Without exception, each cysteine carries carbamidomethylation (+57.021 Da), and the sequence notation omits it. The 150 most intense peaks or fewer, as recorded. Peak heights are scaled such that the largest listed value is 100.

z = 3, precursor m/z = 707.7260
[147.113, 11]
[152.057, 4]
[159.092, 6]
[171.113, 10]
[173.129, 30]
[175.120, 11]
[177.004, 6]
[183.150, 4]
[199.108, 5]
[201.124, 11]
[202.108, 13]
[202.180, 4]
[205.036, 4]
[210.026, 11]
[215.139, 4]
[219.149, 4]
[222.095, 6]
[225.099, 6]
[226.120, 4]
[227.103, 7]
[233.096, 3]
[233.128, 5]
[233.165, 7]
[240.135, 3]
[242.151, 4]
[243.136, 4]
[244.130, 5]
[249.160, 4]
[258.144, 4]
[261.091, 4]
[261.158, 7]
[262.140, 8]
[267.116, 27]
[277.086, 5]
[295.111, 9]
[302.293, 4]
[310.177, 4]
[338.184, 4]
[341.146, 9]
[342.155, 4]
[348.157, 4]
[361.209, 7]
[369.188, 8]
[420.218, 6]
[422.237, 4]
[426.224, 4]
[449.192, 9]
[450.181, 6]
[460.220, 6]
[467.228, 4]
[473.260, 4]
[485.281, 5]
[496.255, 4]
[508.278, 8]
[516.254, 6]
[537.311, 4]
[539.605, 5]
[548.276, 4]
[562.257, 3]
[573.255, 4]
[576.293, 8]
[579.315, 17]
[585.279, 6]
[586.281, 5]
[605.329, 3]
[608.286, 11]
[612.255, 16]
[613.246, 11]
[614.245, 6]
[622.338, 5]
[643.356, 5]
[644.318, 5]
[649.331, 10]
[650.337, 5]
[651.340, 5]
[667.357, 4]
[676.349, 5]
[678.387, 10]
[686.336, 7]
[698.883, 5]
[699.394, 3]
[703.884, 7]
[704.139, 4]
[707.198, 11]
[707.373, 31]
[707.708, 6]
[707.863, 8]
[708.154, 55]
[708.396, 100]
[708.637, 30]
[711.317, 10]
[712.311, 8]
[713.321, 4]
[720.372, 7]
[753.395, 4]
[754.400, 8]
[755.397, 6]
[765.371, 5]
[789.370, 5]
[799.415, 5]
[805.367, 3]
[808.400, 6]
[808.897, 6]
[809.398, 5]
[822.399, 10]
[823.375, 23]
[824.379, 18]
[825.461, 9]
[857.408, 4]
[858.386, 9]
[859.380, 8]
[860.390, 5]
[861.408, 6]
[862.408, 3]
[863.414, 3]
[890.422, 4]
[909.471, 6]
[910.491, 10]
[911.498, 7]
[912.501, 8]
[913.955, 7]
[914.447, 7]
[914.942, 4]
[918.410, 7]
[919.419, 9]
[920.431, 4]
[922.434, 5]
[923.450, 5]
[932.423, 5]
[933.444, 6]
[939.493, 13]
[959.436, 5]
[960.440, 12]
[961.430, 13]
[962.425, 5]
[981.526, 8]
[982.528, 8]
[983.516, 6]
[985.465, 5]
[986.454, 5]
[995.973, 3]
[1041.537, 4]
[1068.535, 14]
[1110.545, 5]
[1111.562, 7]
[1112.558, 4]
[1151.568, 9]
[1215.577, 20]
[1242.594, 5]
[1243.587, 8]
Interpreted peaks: 175.120 (y1), 426.224 (y3), 573.255 (y4), 686.336 (y5), 799.415 (y6), 912.501 (y7), 1041.537 (y8), 261.158 (b2), 605.329 (b10(2+)), 622.338 (y5-CH4SO), 233.165 (a2)
Ranking:
  FLVHNVKELELLLM(+15.99)HNR (prob. 90%)
Modifications: oxidation on M14
Elemental formula: C96H157N27O25S
Monoisotopic mass: 2120.1565 Da
Error: -0.1 ppm
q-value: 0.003
Species: Ectocarpus siliculosus
Observed mass: 2120.156 Da

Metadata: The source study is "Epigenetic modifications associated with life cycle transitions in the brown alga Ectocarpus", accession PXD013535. Derived from Ectocarpus siliculosus. Experimental condition: strain: Ec32; material: histones from isolated nuclei; extract: acid-extracted histones, SDS-PAGE gel band, protease digest. Proteins were subjected to digestion with trypsin. Instrument: Q Exactive HF-X (fragmentation by HCD).